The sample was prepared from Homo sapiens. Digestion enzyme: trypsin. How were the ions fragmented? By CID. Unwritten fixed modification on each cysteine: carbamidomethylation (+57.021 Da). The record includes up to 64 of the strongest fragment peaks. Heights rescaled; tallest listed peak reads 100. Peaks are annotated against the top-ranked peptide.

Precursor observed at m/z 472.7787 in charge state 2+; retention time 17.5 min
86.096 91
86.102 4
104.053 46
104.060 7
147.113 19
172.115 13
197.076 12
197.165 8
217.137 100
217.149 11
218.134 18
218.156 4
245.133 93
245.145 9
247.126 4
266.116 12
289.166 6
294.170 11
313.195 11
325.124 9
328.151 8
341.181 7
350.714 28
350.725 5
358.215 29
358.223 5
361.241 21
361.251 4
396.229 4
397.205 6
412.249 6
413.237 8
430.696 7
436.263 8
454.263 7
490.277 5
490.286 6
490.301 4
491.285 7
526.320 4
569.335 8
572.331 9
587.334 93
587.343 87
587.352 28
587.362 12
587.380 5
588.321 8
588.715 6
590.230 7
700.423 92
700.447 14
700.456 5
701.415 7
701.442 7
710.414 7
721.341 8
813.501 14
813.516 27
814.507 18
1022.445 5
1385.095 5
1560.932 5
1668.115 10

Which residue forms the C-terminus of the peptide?
That is lysine (K).

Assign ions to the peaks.
y1 = 147.11, y3 = 361.24, y4 = 490.29, y5 = 587.34, y5 2+ = 294.17, y6 = 700.42, y6 2+ = 350.71, y7 = 813.50, b2 = 245.13, b3 = 358.22, y5-H2O = 569.34, a2 = 217.14, PET internal = 328.15, immonium L/I = 86.10, immonium M = 104.05

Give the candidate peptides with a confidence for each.
MLLPETLK
Confidence: 99%

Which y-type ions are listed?
y1, y3, y4, y5, y6 and y7.

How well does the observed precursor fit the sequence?
Compared with the calculated m/z (472.7779), the error amounts to +1.7 ppm.

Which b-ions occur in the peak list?
b2 and b3.